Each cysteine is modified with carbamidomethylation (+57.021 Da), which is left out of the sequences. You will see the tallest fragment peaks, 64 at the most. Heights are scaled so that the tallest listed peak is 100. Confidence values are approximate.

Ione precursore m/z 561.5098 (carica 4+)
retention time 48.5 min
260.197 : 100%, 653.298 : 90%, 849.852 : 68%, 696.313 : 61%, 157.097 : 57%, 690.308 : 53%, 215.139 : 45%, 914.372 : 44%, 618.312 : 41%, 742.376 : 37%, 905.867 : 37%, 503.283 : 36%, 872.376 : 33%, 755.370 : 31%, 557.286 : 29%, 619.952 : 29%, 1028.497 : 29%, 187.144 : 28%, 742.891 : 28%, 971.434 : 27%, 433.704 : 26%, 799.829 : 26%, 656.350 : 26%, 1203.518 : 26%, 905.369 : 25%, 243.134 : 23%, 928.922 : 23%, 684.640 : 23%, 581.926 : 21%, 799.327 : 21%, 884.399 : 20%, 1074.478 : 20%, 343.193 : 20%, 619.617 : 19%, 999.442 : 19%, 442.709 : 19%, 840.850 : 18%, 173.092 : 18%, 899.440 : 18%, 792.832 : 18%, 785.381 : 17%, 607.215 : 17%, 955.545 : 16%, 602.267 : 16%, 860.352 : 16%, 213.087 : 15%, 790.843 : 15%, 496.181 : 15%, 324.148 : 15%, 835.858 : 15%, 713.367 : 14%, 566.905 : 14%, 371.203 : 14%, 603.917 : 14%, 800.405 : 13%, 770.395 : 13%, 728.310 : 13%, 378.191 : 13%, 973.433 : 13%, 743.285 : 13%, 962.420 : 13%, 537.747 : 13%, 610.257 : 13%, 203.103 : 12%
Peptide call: [Carbamyl]-IETLYRHCQDEHDNEIK
Confidence: 99%
Runners-up: none
Molecular formula: C93H143N29O34S
Calculated monoisotopic mass: 2242.0073 Da
Precursor error: +1.2 ppm
Matched intensity: 39%
Bond coverage: 11 of 16
Protein's organism: Homo sapiens
Neutral mass: 2242.010 Da
Ion assignments:
- 157.10: b1
- 260.20: y2
- 378.19: y6^2
- 433.70: y7-H2O^2
- 442.71: y7^2
- 496.18: int(EHDN)
- 503.28: y4
- 581.93: y13^3
- 618.31: y5
- 619.62: y14^3
- 619.95: y14^3 iso1
- 653.30: y15^3
- 696.31: y16^3
- 755.37: y6
- 790.84: y12^2
- 872.38: y13^2
- 928.92: y14^2
- 999.44: y8

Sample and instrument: Species sampled: Homo sapiens. The sample: strain: U2OS; treatment: hydroxyurea; time: 24 h; extract: His10-SUMO-2 conjugate purification (denaturing). enzyme=trypsin. The peptide ions were fragmented by HCD.